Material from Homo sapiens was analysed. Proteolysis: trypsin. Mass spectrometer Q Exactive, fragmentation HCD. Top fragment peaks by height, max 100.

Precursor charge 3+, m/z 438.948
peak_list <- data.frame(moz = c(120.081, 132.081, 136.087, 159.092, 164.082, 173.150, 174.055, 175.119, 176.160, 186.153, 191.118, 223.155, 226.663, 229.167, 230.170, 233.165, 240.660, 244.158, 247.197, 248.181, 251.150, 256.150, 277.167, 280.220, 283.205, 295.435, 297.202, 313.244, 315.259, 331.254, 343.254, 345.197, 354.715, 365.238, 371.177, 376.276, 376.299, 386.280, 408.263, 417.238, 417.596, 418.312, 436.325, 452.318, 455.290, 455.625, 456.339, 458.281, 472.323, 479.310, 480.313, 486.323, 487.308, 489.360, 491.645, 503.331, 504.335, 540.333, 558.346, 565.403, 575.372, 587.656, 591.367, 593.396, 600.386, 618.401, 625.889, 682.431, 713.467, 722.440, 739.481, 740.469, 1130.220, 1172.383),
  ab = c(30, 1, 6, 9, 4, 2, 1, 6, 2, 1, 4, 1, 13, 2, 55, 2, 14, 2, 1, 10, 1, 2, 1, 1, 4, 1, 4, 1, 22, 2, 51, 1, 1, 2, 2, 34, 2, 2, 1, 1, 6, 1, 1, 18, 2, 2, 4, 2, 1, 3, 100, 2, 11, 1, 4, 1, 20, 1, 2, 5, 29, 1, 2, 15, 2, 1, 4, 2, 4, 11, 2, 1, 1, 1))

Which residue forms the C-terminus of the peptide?
Lysine, written K.

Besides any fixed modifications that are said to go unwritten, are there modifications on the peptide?
Yes, specifically a TMT 6/10/11-plex tag on the N-terminus and a TMT 6/10/11-plex tag on K7.

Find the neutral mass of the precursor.
It comes to 1313.822 Da, via (m/z − 1.00728) × 3.

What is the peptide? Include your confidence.
[TMT6plex]-IHIFAQK[TMT6plex]
Conf.: 0.99

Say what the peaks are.
120.081 -> Imm-F | 223.155 -> int. HI-CO | 230.170 -> cleaved tag | 240.660 -> b2++ | 244.158 -> y2-NH3++ | 251.150 -> int. HI | 297.202 -> b3++ | 315.259 -> a1 | 343.254 -> b1 | 376.276 -> y1 | 452.318 -> a2 | 480.313 -> b2 | 486.323 -> y2-H2O | 487.308 -> y2-NH3 | 504.335 -> y2 | 558.346 -> y3-NH3 | 565.403 -> a3 | 575.372 -> y3 | 593.396 -> b3 | 722.440 -> y4 | 740.469 -> b4